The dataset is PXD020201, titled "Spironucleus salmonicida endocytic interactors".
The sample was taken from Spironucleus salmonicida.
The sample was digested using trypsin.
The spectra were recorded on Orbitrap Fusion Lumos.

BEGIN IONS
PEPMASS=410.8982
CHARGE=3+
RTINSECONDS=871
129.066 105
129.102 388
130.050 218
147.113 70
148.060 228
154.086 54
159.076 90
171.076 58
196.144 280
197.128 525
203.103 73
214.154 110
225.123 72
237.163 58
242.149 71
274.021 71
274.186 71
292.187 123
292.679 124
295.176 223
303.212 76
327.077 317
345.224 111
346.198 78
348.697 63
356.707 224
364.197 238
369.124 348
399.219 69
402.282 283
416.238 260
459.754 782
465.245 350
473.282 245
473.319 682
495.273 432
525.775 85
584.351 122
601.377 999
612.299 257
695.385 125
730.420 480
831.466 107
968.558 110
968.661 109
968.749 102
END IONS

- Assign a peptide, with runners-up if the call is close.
  QLASTEQAVRK (confidence 99%)

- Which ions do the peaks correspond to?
  - 601.38: y(5)
- 459.75: y(8)^2
- 473.32: y(4)
- 730.42: y(6)
- 495.27: y(9)^2
- 129.10: y(1)-18
- 402.28: y(3)
- 416.24: y(7)^2
- 612.30: b(6)-18
- 356.71: y(6)-18^2
- 295.18: b(3)-18
- 292.68: y(5)-17^2
- 584.35: y(5)-17
- 214.15: a(2)
- 831.47: y(7)
- 159.08: int AS
- 303.21: y(2)
- 225.12: b(2)-17
- 242.15: b(2)
- 147.11: y(1)
- 237.16: y(4)^2